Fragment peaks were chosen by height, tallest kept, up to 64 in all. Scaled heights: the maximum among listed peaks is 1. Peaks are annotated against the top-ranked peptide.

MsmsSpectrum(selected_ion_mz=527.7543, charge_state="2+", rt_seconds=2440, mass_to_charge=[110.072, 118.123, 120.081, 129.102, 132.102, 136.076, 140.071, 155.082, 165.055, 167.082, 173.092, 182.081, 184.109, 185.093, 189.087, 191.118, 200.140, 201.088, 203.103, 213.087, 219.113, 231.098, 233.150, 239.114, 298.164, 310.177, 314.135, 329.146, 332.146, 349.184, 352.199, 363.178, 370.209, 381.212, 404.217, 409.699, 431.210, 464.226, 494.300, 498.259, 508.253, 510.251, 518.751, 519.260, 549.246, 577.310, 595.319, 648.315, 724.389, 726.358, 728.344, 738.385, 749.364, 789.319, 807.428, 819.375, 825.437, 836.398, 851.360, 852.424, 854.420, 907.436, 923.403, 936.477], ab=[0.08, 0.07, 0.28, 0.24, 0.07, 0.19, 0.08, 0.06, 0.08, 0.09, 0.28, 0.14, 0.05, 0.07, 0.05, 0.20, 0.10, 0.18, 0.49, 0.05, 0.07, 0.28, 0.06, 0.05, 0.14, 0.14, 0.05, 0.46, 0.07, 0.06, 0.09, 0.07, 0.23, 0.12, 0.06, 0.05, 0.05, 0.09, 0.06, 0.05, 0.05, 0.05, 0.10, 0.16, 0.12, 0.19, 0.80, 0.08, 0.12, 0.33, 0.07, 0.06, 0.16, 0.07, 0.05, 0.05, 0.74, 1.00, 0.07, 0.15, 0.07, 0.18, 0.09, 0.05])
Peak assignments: [(132.102, "y1 +L"), (233.150, "y2 +T"), (370.209, "y3 +H"), (595.319, "y5 +PQ"), (298.164, "y5 2+"), (726.358, "y6 +M"), (854.420, "y7 +Q"), (201.088, "b2 +AE"), (329.146, "b3 +Q"), (923.403, "b8"), (352.199, "y3-H2O"), (577.310, "y5-H2O"), (173.092, "a2"), (518.751, "precursor-H2O 2+"), (239.114, "internal HT"), (363.178, "internal PQH"), (464.226, "internal PQHT"), (110.072, "immonium H")]
Putative peptide: AEQMPQHTL
Confidence in the match: confident
Other contenders: n/a
Mods: none | Chemical formula: C44H71N13O15S | Intensity explained: 34% | Bond coverage: 6 of 8 | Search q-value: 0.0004 | Species: Homo sapiens | Residues whose order the peaks leave open: A1-E2, P5-Q6
Probably mixed in: TETETIAKY (2+, m/z 528.27): y1 182.081, b2 231.098, y2 310.177, b3 332.146, y3 381.212, y4 494.300, y6 724.389, y7 825.437

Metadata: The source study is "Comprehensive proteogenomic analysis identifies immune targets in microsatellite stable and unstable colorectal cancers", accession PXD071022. Species of origin: Homo sapiens. These peptides were analyzed without prior protease digestion. Run on Orbitrap Ascend.